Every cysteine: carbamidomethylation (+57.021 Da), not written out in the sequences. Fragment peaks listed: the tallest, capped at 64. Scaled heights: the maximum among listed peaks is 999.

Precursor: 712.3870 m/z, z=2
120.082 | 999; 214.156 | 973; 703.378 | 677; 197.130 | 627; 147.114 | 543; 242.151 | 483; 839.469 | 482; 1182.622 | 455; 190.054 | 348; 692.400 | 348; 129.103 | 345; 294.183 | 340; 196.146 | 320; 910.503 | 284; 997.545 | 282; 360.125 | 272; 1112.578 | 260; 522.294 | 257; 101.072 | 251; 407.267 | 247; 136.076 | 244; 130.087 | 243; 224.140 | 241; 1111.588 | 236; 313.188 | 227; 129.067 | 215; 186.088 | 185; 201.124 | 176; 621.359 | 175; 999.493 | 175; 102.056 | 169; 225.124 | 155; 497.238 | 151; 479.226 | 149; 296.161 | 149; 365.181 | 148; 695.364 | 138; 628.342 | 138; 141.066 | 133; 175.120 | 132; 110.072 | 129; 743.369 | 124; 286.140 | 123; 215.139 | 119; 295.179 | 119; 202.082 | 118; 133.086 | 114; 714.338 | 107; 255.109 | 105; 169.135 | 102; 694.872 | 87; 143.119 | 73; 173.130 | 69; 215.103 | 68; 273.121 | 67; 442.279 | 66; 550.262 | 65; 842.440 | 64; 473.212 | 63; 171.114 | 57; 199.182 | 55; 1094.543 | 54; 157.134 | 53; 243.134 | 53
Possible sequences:
1) QLANSAFAVDLFK: firm, 99%
Chemical formula: C66H102N16O19
Error: +6.1 ppm
Backbone bonds with an ion: 11 of 12
From protein: Serpin B5 (SERPINB5, P36952)
Residues: 5-17
Order taken from the database: Q1-L2
Ion assignments: 120.08 [Imm-F]; 214.16 [a2]; 703.38 [prec-H2O++]; 147.11 [y1]; 242.15 [b2]; 839.47 [y7]; 1182.62 [y11]; 692.40 [y6]; 129.10 [y1-H2O]; 294.18 [y2]; 910.50 [y8]; 997.55 [y9]; 1112.58 [b11-H2O]; 522.29 [y4]; 101.07 [a1]; 407.27 [y3]; 130.09 [y1-NH3]; 224.14 [b2-H2O]; 1111.59 [y10]; 313.19 [b3]; 186.09 [internal AN]; 621.36 [y5]; 999.49 [b10-H2O]; 225.12 [b2-NH3]; 497.24 [b5-NH3]; 296.16 [b3-NH3]; 286.14 [internal AVD]; 295.18 [b3-H2O]; 202.08 [internal NS]; 255.11 [internal ANS-H2O]; 143.12 [internal AV-CO]; 215.10 [internal VD]; 273.12 [internal ANS]; 171.11 [internal AV]

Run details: The sample under study is from Homo sapiens. MS/MS fragmentation: HCD.